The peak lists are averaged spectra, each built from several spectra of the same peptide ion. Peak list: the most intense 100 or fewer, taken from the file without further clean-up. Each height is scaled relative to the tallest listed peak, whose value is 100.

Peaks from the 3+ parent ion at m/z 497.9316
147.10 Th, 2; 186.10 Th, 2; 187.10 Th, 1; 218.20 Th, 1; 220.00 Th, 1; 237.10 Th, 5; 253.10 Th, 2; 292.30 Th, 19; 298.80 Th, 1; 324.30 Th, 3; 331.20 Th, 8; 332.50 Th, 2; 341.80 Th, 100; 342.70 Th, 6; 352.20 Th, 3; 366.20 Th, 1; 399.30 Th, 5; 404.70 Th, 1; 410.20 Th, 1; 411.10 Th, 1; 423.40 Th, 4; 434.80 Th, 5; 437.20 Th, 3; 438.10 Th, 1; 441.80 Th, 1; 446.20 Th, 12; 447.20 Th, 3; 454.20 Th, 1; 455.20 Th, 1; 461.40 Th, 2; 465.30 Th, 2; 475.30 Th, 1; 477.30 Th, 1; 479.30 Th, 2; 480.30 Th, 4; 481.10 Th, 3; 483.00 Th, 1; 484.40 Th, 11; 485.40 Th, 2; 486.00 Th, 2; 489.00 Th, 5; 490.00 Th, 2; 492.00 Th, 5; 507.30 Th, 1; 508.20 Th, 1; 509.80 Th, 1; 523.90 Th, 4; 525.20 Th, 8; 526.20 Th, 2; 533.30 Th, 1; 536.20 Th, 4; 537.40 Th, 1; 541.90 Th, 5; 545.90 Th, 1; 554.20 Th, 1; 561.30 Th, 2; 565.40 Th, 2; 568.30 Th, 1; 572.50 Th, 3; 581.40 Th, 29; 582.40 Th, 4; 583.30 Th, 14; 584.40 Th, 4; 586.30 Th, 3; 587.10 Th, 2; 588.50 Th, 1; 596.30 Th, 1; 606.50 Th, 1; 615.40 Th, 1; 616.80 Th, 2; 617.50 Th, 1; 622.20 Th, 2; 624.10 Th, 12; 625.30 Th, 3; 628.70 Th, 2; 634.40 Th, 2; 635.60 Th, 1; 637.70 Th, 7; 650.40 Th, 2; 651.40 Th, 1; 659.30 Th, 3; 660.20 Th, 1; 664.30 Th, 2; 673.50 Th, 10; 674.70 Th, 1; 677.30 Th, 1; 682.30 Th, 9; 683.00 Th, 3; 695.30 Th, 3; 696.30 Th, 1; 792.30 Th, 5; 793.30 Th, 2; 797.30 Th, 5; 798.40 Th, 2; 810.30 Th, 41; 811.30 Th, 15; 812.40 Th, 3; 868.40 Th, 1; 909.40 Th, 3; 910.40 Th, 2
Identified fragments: 331.20 = y3 +IAK, 446.20 = y4 +D, 583.30 = y5 +H, 292.30 = y5++, 682.30 = y6 +V, 341.80 = y6++, 797.30 = y7 +D, 399.30 = y7++, 434.80 = y8++ +A, 484.40 = y9++ +V, 541.90 = y10++ +D, 634.40 = y12++ +GK, 525.20 = b5, 695.30 = b7 +VA, 810.30 = b8 +D, 909.40 = b9 +V, 523.90 = b10++ +H, 581.40 = b11++ +D, 637.70 = b12++ +I, 673.50 = b13++ +A, 792.30 = b8-H2O, 447.20 = y4 isotope, 526.20 = b5 isotope, 584.40 = y5 isotope, 696.30 = b7 isotope, 793.30 = b8-H2O isotope, 798.40 = y7 isotope, 811.30 = b8 isotope, 910.40 = b9 isotope
First choice: Q(-17.03)LGKDVADVHDIAK (0.99)
Monoisotopic mass: 1490.7729 Da
Explained intensity: 69%
Bond coverage: 11 of 13
Source protein: Flavodoxin 1 (fldA, P61949)
Residues: 25-38
Organism: Escherichia coli

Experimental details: Material from Escherichia coli was analysed. Which fragmentation method? CID. Fragment tolerance: 0.5 m/z.